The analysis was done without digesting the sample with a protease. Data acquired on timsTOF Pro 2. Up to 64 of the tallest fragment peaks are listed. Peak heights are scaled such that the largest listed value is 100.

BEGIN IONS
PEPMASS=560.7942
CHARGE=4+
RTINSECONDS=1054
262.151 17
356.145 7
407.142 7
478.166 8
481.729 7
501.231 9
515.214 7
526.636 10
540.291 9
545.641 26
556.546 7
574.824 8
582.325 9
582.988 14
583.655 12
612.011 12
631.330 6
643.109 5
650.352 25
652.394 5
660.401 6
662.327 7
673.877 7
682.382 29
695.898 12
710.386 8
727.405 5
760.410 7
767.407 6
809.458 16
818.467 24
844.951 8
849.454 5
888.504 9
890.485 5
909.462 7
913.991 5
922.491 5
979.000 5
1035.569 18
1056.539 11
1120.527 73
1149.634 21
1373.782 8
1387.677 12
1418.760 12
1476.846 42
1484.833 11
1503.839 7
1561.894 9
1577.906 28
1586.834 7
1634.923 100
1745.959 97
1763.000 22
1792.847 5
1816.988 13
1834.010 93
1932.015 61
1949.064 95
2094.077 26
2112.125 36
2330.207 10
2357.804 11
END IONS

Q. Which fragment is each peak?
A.
- 1634.923: y15
- 1745.959: y16-NH3
- 1949.064: y18
- 1834.010: y17
- 1932.015: y18-NH3
- 1476.846: y13
- 2112.125: y19
- 682.382: y12++
- 1577.906: y14
- 2094.077: y19-H2O
- 545.641: y15+++
- 650.352: y18+++
- 1763.000: y16
- 1035.569: y9
- 262.151: y2
- 809.458: y15-NH3++
- 1816.988: y17-NH3
- 612.011: y17+++
- 1056.539: y19++
- 526.636: y14+++
- 888.504: y8
- 574.824: y10++
- 673.877: y12-NH3++
- 556.546: precursor-NH3++++
- 407.142: b4
- 760.410: y7

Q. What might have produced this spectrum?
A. GAYDAQGTLSKIFKLGGRDSR
Match probability: 99%

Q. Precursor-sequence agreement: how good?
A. theoretical_mz=560.8000; error=-10.4 ppm.

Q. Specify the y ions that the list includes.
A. y2, y7, y8, y9, y10, y12, y13, y14, y15, y16, y17, y18 and y19.